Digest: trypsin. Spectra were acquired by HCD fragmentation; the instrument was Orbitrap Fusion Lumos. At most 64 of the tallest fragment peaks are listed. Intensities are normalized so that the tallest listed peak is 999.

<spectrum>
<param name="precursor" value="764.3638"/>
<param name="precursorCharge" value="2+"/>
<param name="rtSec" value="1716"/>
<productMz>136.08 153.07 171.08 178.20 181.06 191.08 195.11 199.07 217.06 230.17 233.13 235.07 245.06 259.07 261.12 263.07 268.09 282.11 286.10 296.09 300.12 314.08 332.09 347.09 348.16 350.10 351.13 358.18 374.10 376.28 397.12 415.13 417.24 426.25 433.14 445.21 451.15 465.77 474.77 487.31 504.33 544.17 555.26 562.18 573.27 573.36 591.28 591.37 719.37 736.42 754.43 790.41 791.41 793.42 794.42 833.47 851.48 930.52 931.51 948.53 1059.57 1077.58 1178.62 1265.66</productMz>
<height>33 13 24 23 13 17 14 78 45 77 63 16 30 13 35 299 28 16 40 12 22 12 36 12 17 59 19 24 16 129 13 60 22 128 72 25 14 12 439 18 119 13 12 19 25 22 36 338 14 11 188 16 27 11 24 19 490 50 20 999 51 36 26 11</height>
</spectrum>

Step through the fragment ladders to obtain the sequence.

The uncharged mass of the precursor at m/z 764.3638 (2+) is 1526.713 Da.

y series, C-terminal end first, starting from the mass of water plus a proton (19.018):
y1 376.28: +357.26 = K(+229.16)
y2 504.33: +128.05 = Q
y3 591.37: +87.04 = S
y4 754.43: +163.06 = Y
y5 851.48: +97.05 = P
y6 948.53: +97.05 = P
y7 1077.58: +129.05 = E
y8 1178.62: +101.04 = T
y9 1265.66: +87.04 = S
MH+ - last y ion: 262.06 = tentatively D + M(+15.99), order unknown

b series, reading in from the N-terminus, initial value a proton (1.007):
b2 263.07: +262.06 = tentatively D + M(+15.99), or M + M, order unknown
b3 350.10: +87.03 = S
b4 451.15: +101.05 = T

Result: [262.06 Da]STEPPYSQK(tmt), incomplete where a mass is shown.

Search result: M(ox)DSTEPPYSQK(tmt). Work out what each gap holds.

M(ox)D accounts for the 262.06 gap (calc. 262.062).
Peptide mass: 1526.713 Da (calculated).

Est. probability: 0.99
Identified fragments: 136.08 immonium Y, 195.11 int(PP), 199.07 b2-CH4SO+, 230.17 intact tag, 233.13 int(PY-CO), 235.07 a2+, 245.06 b2-H2O+, 261.12 int(PY), 263.07 b2+, 286.10 b3-CH4SO+, 332.09 b3-H2O+, 348.16 int(PYS), 350.10 b3+, 358.18 int(PPY), 376.28 y1+, 417.24 y5-H2O++, 426.25 y5++, 433.14 b4-H2O+, 445.21 int(PPYS), 451.15 b4+, 465.77 y6-H2O++, 474.77 y6++, 487.31 y2-NH3+, 504.33 y2+, 562.18 b5-H2O+, 573.27 int(PPYSQ), 573.36 y3-H2O+, 591.37 y3+, 736.42 y4-H2O+, 754.43 y4+, 833.47 y5-H2O+, 851.48 y5+, 930.52 y6-H2O+, 931.51 y6-NH3+, 948.53 y6+, 1059.57 y7-H2O+, 1077.58 y7+, 1178.62 y8+, 1265.66 y9+